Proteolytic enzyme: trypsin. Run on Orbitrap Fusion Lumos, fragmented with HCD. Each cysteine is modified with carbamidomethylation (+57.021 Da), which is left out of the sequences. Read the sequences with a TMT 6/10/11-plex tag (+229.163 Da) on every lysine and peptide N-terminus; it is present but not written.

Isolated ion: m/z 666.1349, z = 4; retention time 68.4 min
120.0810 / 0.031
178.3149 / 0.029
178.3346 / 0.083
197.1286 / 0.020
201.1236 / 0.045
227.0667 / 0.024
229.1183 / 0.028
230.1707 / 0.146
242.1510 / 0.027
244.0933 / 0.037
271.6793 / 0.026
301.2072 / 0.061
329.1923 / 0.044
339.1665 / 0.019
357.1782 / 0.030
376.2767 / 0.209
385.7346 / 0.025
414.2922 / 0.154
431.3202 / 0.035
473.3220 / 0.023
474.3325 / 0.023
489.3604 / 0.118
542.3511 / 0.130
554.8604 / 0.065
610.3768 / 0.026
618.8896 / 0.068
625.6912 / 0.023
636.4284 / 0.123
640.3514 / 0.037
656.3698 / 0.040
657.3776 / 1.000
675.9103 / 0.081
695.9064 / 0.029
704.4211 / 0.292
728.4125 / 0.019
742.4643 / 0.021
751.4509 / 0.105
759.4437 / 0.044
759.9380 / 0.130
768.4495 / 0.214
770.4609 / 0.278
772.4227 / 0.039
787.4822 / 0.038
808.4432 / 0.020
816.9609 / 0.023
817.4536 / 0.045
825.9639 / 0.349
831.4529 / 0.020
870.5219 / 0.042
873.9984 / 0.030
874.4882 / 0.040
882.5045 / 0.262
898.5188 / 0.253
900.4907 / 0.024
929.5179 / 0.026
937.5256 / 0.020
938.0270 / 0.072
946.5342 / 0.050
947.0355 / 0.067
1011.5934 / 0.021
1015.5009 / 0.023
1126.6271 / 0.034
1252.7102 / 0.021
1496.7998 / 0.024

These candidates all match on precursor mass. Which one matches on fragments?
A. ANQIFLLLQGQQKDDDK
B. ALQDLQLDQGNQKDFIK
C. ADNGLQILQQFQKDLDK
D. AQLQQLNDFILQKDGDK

B, i.e. ALQDLQLDQGNQKDFIK.

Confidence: 99%
Ion assignments:
b4: 657.3776
y10^2+: 825.9639
y8^2+: 704.4211
b5: 770.4609
y11^2+: 882.5045
b6: 898.5188
y9^2+: 768.4495
y1: 376.2767
b2: 414.2922
whole tag: 230.1707
b3: 542.3511
y9-17^2+: 759.9380
y3: 636.4284
y2: 489.3604
y4: 751.4509
y7^2+: 675.9103
y12-17^2+: 938.0270
y6^2+: 618.8896
b13-18^2+: 947.0355
y5^2+: 554.8604
b1: 301.2072
y12^2+: 946.5342
int DL-28: 201.1236
y10-17^2+: 817.4536
y9-18^2+: 759.4437
a6: 870.5219
int QD: 244.0933
b4-17: 640.3514
b8: 1126.6271
immonium F: 120.0810
y11-17^2+: 873.9984
int LQD: 357.1782
y8-17^2+: 695.9064
int DL: 229.1183
int LQ: 242.1510
y6-17^2+: 610.3768
y10-18^2+: 816.9609
a5: 742.4643
y12-18^2+: 937.5256